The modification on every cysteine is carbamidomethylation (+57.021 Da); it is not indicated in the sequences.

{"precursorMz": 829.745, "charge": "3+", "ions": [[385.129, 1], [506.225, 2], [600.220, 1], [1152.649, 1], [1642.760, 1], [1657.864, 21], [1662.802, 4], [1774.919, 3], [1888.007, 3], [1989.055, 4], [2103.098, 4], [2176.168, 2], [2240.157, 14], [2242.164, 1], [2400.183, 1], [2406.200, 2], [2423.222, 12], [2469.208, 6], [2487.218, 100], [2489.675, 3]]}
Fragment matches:
385.129: b3
600.220: b5
1774.919: y16
1888.007: y17
1989.055: y18
2103.098: y19
2176.168: y20-CH4SO
2240.157: y20
2400.183: y21
2487.218: prec
Sequences that fit:
1. SCHNTLTNIAM(+15.99)RPGLEGYALPR: probable, 90%
Modified residues: oxidation on M11
Elemental formula: C105H171N33O33S2
Theoretical neutral mass: 2486.2158 Da
From protein: DNA replication licensing factor MCM5 (Mcm5, P49718)
Location: 174-195
Neutral mass: 2486.213 Da
Stretches of unproven order: T7-R22

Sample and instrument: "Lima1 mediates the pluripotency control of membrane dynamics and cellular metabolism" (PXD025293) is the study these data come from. The sample was prepared from Mus musculus. Proteins were subjected to digestion with trypsin. Acquired on timsTOF Pro. Where isotope peaks gave a fragment's charge, it was converted to its singly charged m/z.